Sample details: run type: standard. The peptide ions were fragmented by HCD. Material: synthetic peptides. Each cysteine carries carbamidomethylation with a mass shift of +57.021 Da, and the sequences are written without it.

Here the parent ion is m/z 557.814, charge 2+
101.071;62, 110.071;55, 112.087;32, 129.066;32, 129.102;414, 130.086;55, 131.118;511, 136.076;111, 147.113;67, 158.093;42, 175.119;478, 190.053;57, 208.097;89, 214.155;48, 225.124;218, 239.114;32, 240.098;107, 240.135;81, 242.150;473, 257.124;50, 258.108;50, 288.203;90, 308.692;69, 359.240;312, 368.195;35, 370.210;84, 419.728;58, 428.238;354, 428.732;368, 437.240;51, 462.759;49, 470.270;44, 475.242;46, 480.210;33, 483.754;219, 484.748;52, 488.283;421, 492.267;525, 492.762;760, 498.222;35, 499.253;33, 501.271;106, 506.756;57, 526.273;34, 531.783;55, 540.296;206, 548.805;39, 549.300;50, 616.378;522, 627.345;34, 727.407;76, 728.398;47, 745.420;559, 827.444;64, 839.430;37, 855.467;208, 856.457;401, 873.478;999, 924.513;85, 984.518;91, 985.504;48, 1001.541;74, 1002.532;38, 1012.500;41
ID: LQQEKEALR (prob. 99%)
Elemental formula: C47H83N15O16 | Calculated mass: 1113.6142 Da | Matched intensity: 75% | Bond coverage: 8 of 8 | Order taken from the database: none
Assignments: 873.478 [y7]; 492.762 [y8-NH3²⁺]; 745.420 [y6]; 492.267 [y8-H2O²⁺]; 616.378 [y5]; 175.119 [y1]; 242.150 [b2]; 488.283 [y4]; 856.457 [y7-NH3]; 428.732 [y7-NH3²⁺]; 428.238 [y7-H2O²⁺]; 359.240 [y3]; 225.124 [b2-NH3]; 855.467 [y7-H2O]; 240.098 [internal-QE-H2O]; 501.271 [y8²⁺]; 984.518 [y8-NH3]; 288.203 [y2]; 370.210 [b3]; 727.407 [y6-H2O]; 1001.541 [y8]; 308.692 [y5²⁺]; 101.071 [Q immonium]; 437.240 [y7²⁺]; 258.108 [internal-QE]; 549.300 [precursor-NH3²⁺]; 257.124 [internal-QQ]; 214.155 [a2]; 728.398 [y6-NH3]; 470.270 [y4-H2O]; 158.093 [y1-NH3]; 548.805 [precursor-H2O²⁺]; 627.345 [b5]; 499.253 [b4]; 112.087 [R-NH3 immonium]